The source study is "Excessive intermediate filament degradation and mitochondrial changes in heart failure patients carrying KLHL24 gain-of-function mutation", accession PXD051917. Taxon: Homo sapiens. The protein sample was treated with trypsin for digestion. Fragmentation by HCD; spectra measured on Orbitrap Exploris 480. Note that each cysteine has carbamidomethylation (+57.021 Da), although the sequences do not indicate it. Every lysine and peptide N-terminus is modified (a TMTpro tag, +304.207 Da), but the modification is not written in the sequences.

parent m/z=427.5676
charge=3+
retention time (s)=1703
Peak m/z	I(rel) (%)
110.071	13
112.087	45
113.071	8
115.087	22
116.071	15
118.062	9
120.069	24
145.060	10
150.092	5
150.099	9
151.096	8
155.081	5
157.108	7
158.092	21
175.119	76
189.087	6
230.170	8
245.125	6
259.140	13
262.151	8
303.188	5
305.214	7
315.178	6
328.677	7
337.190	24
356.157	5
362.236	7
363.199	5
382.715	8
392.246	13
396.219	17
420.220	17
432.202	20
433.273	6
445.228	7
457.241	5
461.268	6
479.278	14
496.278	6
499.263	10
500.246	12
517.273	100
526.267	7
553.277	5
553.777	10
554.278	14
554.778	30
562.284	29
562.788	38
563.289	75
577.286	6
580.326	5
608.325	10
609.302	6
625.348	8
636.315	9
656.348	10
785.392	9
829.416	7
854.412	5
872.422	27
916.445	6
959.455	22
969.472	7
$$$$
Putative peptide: SSERPGTSR - very high
Modifications: only the fixed ones; Error: +0.4 ppm; Explained intensity: 49%; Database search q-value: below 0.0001; Taxon: Homo sapiens; Order taken from the database: none
What each peak is:
y1: 175.119
y2: 262.151
y3: 363.199
y4: 420.220
y5: 517.273
y5++: 259.140
y6++: 337.190
y8++: 445.228
b1: 392.246
b2: 479.278
b3: 608.325
b4++: 382.715
y1-H2O: 157.108
y1-NH3: 158.092
y2-NH3: 245.125
y5-H2O: 499.263
y5-NH3: 500.246
y6-NH3: 656.348
y6-NH3++: 328.677
y7-NH3: 785.392
y8-NH3: 872.422
b2-H2O: 461.268
a3: 580.326
internal-PG: 155.081
internal-TS: 189.087
imm R-NH3: 112.087
cleaved tag: 305.214